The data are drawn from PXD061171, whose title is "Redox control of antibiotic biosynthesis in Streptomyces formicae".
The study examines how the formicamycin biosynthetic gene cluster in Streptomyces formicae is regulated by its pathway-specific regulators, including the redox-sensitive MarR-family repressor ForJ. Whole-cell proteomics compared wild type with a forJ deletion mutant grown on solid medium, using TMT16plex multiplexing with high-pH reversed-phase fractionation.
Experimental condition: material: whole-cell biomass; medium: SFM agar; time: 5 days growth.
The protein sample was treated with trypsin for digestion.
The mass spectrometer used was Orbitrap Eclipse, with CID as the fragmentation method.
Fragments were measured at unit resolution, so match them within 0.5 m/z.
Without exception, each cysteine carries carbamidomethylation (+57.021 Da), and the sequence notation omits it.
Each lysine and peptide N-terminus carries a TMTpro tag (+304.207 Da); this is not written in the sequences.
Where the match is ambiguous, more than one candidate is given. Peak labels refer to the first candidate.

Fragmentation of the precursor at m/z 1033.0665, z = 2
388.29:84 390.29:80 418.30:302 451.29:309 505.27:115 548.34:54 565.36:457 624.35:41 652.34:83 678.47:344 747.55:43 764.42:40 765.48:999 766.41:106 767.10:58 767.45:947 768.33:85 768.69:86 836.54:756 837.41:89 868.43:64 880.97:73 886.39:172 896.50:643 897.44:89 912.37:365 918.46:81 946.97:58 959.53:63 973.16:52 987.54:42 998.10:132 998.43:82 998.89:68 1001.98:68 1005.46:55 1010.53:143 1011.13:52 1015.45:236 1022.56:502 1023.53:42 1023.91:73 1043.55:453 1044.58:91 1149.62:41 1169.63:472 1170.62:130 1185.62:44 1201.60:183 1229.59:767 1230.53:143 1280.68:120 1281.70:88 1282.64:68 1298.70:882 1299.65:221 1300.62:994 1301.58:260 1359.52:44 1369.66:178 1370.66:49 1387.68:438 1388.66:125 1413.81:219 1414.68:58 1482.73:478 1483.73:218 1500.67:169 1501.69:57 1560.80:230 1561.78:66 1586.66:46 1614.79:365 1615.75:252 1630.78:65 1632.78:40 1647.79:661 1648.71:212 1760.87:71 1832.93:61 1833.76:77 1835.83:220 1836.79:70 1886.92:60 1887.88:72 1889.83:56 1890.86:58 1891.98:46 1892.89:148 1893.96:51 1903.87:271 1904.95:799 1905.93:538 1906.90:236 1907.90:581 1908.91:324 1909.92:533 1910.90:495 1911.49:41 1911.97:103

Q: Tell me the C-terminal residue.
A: K = lysine.

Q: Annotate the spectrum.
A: [(765.48, "y4+"), (1300.62, "b8+"), (767.45, "b4+"), (1298.70, "y8+"), (1229.59, "b7+"), (836.54, "y5+"), (1647.79, "y11+"), (896.50, "b5+"), (1022.56, "y6+"), (1482.73, "b10-H2O+"), (1169.63, "y7+"), (565.36, "y2+"), (1043.55, "b6+"), (1387.68, "b9+"), (1614.79, "b11+"), (678.47, "y3+"), (451.29, "y1+"), (418.30, "b1+"), (1301.58, "b8+ isotope"), (1615.75, "b11+ isotope"), (1560.80, "y10+"), (1299.65, "y8+ isotope"), (1413.81, "y9+"), (1483.73, "b10-H2O+ isotope"), (1648.71, "y11+ isotope"), (1201.60, "a7+"), (1369.66, "b9-H2O+"), (1500.67, "b10+"), (1230.53, "b7+ isotope"), (1170.62, "y7+ isotope"), (1388.66, "b9+ isotope"), (1280.68, "y8-H2O+"), (505.27, "b2+"), (766.41, "y4+ isotope"), (1044.58, "b6+ isotope"), (837.41, "y5+ isotope"), (897.44, "b5+ isotope"), (768.33, "b4+ isotope"), (652.34, "b3+"), (390.29, "a1+"), (1561.78, "y10+ isotope"), (1630.78, "y11-NH3+"), (868.43, "a5+"), (1414.68, "y9+ isotope"), (1501.69, "b10+ isotope"), (548.34, "y2-NH3+"), (747.55, "y4-H2O+"), (1023.53, "y6+ isotope"), (624.35, "a3+")]

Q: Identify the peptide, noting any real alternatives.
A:
#1 LSFDEFWASLNK | very high

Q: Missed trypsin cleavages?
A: None.

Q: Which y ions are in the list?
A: y1, y2, y3, y4, y5, y6, y7, y8, y9, y10 and y11.

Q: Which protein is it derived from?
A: Putative calcium-binding protein (KY5_5614c, A0A291QGA5), residues 59 to 70.

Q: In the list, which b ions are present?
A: b1, b2, b3, b4, b5, b6, b7, b8, b9, b10 and b11.